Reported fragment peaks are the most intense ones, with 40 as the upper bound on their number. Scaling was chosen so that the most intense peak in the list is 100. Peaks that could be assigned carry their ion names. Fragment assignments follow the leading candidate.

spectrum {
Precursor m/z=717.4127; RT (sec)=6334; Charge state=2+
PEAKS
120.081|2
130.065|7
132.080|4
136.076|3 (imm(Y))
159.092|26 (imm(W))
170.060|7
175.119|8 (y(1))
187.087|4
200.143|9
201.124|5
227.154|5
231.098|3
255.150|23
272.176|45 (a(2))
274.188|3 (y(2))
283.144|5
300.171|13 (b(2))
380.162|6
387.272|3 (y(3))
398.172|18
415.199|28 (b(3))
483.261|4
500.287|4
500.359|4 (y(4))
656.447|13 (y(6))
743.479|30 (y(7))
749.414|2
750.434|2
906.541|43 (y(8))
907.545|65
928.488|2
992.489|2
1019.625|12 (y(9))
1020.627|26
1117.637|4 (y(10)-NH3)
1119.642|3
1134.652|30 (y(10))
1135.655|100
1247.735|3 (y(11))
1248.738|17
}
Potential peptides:
- WLDIYSGVLLVR - 99%
Molecular formula: C69H108N16O17 | Theoretical neutral mass: 1432.8078 Da | Mass error: +2.1 ppm | Matched intensity: 45% | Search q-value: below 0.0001 | Protein: Uncharacterized protein (KIW84_076842, A0A9D4VZA9) | Species: Pisum sativum | Neutral mass: 1432.811 Da

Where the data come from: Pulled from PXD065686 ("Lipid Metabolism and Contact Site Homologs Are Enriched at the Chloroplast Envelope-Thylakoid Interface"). Source species: Lathyrus oleraceus. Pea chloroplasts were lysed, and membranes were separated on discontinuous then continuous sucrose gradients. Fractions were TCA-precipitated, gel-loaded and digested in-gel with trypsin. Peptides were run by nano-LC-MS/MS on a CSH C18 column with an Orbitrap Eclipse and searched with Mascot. Recorded for this sample: material: chloroplast membrane fraction; extract: sucrose gradient membrane fraction, in-gel tryptic digest. The proteins underwent trypsin digestion. Measurements were performed with Orbitrap Eclipse as the instrument.